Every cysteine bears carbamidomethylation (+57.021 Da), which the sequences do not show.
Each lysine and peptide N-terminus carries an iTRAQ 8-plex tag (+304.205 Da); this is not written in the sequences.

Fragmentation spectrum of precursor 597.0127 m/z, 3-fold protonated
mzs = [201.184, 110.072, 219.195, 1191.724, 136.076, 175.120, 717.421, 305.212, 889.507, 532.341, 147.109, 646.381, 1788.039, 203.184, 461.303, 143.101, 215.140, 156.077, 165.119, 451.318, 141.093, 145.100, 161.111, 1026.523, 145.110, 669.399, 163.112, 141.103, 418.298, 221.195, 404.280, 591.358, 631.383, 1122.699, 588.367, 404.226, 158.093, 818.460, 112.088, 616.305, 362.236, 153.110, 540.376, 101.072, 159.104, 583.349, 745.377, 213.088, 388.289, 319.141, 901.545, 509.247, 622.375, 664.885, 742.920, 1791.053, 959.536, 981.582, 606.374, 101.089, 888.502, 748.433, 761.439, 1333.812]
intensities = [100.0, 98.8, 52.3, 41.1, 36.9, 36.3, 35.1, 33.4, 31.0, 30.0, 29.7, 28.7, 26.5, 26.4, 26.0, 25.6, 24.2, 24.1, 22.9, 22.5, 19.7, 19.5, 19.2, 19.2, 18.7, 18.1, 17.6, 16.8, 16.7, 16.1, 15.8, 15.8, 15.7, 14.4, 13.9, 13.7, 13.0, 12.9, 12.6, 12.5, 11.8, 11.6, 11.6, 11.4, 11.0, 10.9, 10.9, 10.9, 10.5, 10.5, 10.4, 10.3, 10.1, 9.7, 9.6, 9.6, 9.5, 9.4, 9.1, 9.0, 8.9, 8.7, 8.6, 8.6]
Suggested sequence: GVANALAHKYH
Confidence in the match: 99%
Modified residues: only the fixed ones
Molecular formula: C67[13C]14H129N23[15N]2O20
Theoretical neutral mass: 1788.0256 Da
Error: -5.2 ppm
Intensity explained: 28%
Bonds covered: 9 of 10
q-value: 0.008
Neutral mass: 1788.016 Da
Residues the ladder does not order: H8-K9
Fragment matches: immonium H at 110.072; immonium Y at 136.076; y1 at 156.077; whole tag at 305.212; y2 at 319.141; b1 at 362.236; b2 at 461.303; b3 at 532.341; b4 at 646.381; b5 at 717.421; y4 at 888.502; b7 at 901.545; y5 at 959.536

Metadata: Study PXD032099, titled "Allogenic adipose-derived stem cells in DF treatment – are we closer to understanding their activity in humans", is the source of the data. Organism of origin: Homo sapiens. The sample: material: wound scraping; clinical group: neuropathic diabetic foot ulcer. Digestion protease: trypsin. Data acquired on Q Exactive. Note that fragments of known charge are reported as if singly charged.